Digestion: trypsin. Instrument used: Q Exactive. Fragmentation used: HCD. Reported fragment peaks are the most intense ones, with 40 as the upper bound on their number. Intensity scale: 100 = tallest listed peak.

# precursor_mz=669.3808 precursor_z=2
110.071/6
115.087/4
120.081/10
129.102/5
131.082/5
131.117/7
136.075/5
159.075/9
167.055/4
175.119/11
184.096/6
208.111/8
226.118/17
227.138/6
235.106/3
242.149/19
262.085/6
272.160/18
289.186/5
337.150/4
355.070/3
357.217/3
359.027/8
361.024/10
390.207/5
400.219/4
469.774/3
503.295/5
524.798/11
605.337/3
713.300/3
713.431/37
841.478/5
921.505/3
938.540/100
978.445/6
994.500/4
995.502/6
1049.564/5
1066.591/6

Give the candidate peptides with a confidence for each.
1. SAIQPQPLLNTR: almost certain

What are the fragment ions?
  131.082 a2
  159.075 b2
  175.119 y1
  226.118 internal QP
  242.149 internal IQ
  272.160 b3
  357.217 y6^2+
  390.207 y3
  400.219 b4
  469.774 y8^2+
  503.295 y4
  524.798 y9-H2O^2+
  713.431 y6
  841.478 y7
  921.505 y8-NH3
  938.540 y8
  1049.564 y9-NH3
  1066.591 y9

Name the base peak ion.
At m/z 938.540: y8, corresponding to the last 8 residues (PQPLLNTR), charge 1+.

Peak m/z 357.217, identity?
At m/z 357.217 the ion is y6^2+, which denotes the last 6 residues (PLLNTR), charge 2+.

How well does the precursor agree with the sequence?
The deviation from the calculated m/z of 669.3804 is +0.6 ppm.